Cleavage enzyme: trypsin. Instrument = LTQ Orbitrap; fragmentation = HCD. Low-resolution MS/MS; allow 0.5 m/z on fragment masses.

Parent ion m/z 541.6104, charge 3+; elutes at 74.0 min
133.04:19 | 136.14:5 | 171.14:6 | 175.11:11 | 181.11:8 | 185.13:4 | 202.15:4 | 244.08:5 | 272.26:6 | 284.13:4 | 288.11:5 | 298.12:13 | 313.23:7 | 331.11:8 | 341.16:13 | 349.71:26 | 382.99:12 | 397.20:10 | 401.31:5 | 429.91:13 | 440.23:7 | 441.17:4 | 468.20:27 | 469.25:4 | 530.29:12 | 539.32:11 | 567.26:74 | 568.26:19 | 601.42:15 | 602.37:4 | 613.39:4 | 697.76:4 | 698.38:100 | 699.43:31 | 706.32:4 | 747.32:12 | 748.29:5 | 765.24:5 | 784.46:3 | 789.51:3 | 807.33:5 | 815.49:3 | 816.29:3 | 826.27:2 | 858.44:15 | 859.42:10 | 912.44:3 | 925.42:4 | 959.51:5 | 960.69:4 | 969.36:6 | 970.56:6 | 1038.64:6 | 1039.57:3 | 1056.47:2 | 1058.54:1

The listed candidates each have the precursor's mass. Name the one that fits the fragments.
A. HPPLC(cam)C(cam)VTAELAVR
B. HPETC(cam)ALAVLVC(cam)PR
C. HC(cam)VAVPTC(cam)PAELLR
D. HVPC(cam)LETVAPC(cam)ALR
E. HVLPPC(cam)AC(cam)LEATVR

The answer is C.

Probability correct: 0.99
Fragment assignments: 698.38 -> y6; 567.26 -> b5; 699.43 -> y6 isotope; 468.20 -> b4; 349.71 -> y6^2; 568.26 -> b5 isotope; 601.42 -> y5; 858.44 -> y7; 429.91 -> y7^2; 298.12 -> b2; 747.32 -> b7-H2O; 530.29 -> y4; 382.99 -> b7^2; 539.32 -> a5; 175.11 -> y1; 397.20 -> b3; 859.42 -> y7 isotope; 440.23 -> a4; 959.51 -> y8; 748.29 -> b7-H2O isotope; 401.31 -> y3; 765.24 -> b7; 288.11 -> y2; 925.42 -> b8; 469.25 -> b4 isotope; 284.13 -> b5^2; 602.37 -> y5 isotope; 960.69 -> y8 isotope; 1056.47 -> y9